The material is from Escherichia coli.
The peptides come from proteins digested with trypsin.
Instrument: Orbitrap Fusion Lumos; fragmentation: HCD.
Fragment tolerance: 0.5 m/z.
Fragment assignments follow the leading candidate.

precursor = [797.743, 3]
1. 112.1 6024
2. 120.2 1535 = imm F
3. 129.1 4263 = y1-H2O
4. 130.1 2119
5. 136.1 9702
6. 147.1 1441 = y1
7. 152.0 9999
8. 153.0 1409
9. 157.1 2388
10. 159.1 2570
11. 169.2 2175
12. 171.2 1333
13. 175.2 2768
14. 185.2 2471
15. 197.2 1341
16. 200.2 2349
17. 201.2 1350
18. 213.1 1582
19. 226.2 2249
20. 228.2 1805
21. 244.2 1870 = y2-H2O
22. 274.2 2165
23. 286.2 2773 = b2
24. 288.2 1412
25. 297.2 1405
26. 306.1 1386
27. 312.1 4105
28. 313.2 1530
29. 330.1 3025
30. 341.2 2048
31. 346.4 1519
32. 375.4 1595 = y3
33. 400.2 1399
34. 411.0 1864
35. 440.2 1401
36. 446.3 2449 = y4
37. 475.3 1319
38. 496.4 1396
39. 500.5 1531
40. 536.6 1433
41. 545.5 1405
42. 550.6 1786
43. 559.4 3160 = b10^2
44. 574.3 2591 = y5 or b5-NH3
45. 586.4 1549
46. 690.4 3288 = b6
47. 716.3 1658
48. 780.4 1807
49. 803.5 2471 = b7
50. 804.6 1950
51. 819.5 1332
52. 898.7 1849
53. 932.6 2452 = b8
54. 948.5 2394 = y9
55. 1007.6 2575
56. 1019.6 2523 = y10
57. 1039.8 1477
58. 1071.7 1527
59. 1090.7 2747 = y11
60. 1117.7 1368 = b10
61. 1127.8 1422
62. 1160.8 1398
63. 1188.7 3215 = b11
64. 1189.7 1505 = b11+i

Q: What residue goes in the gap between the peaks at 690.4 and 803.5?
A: The peaks are 113.1 apart, matching leucine or isoleucine (L/I) with residue mass 113.1.

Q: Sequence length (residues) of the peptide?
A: Residue count: 23.

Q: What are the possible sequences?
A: ERFSAVLEQGAIAAGSDDKAIDK (very strong, 99%)

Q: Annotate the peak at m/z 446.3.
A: That peak, m/z 446.3, is y4: the last 4 residues (AIDK), charge 1+.